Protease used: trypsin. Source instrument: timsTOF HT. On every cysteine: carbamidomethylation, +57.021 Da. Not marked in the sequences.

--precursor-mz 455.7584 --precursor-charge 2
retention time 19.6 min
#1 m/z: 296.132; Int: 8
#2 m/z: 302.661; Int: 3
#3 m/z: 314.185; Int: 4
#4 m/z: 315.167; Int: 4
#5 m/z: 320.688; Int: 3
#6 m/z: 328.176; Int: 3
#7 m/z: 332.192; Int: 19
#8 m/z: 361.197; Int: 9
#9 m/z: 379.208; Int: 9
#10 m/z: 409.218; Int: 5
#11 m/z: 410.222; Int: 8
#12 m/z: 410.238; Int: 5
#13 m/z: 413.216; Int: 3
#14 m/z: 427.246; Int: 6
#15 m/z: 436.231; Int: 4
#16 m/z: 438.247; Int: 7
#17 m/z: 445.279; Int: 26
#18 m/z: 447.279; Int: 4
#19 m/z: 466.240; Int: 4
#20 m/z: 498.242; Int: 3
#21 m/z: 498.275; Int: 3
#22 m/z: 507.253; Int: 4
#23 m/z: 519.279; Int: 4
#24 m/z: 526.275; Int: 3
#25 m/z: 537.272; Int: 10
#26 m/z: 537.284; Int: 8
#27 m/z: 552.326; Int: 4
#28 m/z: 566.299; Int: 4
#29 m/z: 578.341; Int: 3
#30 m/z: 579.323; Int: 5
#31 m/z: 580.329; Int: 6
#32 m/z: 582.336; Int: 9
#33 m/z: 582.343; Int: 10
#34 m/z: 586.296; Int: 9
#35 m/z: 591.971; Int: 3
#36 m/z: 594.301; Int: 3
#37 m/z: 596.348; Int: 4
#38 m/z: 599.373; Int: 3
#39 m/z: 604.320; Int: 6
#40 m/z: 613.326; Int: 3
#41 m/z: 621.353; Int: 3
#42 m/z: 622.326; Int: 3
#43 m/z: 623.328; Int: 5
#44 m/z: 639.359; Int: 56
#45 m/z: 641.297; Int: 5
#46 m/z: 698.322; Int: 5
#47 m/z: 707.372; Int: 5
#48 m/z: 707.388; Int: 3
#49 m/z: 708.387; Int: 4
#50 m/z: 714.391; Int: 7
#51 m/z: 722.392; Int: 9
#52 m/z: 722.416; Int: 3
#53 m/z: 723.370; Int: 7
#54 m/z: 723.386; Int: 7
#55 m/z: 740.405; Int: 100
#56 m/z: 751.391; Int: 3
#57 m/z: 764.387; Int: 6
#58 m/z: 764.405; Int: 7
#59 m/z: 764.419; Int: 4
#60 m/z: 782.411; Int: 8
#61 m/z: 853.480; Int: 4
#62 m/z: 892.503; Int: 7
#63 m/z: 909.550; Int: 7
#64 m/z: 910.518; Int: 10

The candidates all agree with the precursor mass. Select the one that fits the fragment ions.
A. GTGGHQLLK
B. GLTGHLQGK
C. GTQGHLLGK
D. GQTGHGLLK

It's B: GLTGHLQGK. Match counts for b and y ions: 3 for A, 11 for B, 5 for C and 3 for D.

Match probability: 99%
Interpreted peaks: 332.19 is y3 | 445.28 is y4 | 582.34 is y5 | 639.36 is y6 | 740.41 is y7 | 853.48 is y8 | 427.25 is y8 2+ | 466.24 is b5 | 579.32 is b6 | 707.39 is b7 | 764.41 is b8 | 315.17 is y3-NH3 | 622.33 is y6-NH3 | 722.39 is y7-H2O | 723.39 is y7-NH3 | 438.25 is a5 | 296.13 is internal TGH | 379.21 is internal HLQ | 409.22 is internal LTGH | 436.23 is internal GHLQ